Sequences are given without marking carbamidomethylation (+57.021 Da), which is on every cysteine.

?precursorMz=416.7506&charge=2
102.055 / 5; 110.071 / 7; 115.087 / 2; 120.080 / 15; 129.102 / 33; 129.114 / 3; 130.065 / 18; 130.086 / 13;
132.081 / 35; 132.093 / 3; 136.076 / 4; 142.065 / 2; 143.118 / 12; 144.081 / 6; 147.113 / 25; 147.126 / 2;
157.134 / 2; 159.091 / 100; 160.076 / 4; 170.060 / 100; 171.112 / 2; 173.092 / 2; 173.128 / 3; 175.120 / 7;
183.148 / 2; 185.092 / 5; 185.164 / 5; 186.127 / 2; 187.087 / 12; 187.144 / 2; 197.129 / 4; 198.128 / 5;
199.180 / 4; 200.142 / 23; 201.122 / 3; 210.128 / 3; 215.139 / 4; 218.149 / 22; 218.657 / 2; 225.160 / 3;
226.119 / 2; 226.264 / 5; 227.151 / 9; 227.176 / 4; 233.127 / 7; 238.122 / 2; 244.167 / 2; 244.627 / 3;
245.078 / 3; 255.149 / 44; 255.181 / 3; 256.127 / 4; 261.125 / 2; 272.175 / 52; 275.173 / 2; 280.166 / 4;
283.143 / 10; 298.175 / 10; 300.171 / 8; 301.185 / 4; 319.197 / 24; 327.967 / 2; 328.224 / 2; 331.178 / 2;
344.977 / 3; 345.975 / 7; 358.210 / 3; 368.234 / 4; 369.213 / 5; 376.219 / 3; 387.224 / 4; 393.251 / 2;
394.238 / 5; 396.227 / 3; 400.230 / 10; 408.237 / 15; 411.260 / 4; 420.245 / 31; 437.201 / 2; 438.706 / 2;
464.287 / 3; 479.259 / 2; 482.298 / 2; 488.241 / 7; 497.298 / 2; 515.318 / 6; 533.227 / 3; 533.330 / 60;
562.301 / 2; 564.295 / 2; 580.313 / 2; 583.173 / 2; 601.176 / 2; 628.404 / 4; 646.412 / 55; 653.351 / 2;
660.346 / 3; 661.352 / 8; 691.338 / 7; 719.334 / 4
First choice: WLLTTAK
ID confidence: 99%
Runners-up: none found
Monoisotopic mass: 831.4854 Da
Matched intensity: 48%
Bonds covered: 6 of 6
Residues whose order the peaks leave open: none
Peak identities:
m/z 147.11: y1
m/z 218.15: y2
m/z 319.20: y3
m/z 420.25: y4
m/z 533.33: y5
m/z 646.41: y6
m/z 300.17: b2
m/z 129.10: y1-H2O
m/z 130.09: y1-NH3
m/z 201.12: y2-NH3
m/z 301.19: y3-H2O
m/z 515.32: y5-H2O
m/z 628.40: y6-H2O
m/z 272.18: a2
m/z 408.24: prec-NH3++
m/z 173.09: int. TA
m/z 187.14: int. LT-CO
m/z 197.13: int. LT-H2O
m/z 199.18: int. LL-CO
m/z 215.14: int. LT
m/z 227.18: int. LL
m/z 328.22: int. LLT
m/z 387.22: int. LTTA
m/z 159.09: immonium W

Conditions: Enzyme used for proteolysis: trypsin. Instrument used: Orbitrap Exploris 480.